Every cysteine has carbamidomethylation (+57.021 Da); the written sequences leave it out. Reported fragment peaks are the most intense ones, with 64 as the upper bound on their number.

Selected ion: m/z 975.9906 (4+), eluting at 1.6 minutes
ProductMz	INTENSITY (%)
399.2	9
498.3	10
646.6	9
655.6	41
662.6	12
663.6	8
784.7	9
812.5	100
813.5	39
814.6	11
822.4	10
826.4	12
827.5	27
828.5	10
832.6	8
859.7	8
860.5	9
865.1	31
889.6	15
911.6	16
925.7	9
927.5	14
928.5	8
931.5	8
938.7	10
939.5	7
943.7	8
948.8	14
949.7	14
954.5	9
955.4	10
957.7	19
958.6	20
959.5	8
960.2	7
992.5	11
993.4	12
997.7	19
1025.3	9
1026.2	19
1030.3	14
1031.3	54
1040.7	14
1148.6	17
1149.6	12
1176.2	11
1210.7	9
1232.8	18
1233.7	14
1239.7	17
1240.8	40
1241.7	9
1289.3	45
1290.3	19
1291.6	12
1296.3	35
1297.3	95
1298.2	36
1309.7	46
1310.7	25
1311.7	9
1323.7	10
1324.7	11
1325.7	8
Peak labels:
812.5	y7
911.6	y8 +V
1040.7	y9 +E
1309.7	y12 +PTA
655.6	y12(2+)
889.6	b8
822.4	b14(2+)
1296.3	b23(2+)
865.1	b23(3+)
997.7	b27(3+)
813.5	y7 M+1
1310.7	y12 M+1
Candidate peptides: {"FAGDLFHTR(+0.98)PLEEEADTSNYALIPTAEVPLTNLVR": "25%", "FAGDLFHTRPLEEEADTSN(+0.98)YALIPTAEVPLTNLVR": "15%", "FAGDLFHTRPLEEEADTSNYALIPTAEVPLTNLVR selected as M+1": "5%"}
Precursor neutral mass: 3899.933 Da

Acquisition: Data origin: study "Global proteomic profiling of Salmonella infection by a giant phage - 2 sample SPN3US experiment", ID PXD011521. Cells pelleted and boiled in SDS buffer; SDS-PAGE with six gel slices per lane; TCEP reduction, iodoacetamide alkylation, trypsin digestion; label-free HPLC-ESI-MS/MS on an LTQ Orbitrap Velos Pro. For digestion, trypsin was used. Instrument used: LTQ Orbitrap Velos. Fragments were measured at unit resolution, so match them within 0.5 m/z.